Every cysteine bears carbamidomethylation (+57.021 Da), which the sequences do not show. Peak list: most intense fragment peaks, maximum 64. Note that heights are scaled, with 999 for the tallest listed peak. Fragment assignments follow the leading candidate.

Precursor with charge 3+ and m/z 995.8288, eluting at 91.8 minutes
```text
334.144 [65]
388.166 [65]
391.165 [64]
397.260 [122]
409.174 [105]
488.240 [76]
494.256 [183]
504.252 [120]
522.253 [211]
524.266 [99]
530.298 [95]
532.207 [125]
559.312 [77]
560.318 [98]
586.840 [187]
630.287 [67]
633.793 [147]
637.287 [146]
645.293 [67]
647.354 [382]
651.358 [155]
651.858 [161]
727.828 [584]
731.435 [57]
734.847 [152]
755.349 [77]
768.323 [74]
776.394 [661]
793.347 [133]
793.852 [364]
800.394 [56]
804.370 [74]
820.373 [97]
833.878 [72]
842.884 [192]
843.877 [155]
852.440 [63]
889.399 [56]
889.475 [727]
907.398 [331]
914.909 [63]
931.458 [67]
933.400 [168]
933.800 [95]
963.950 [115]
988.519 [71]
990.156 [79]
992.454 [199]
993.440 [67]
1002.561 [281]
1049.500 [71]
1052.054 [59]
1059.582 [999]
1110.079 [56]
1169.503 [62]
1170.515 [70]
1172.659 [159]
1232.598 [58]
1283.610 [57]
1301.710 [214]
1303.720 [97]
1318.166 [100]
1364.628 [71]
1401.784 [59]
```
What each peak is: no ion series assigned
Best hit: unassigned
Measured neutral mass: 2984.465 Da

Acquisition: The sample is from Adineta vaga. The sample was digested using trypsin. Instrument = timsTOF Pro.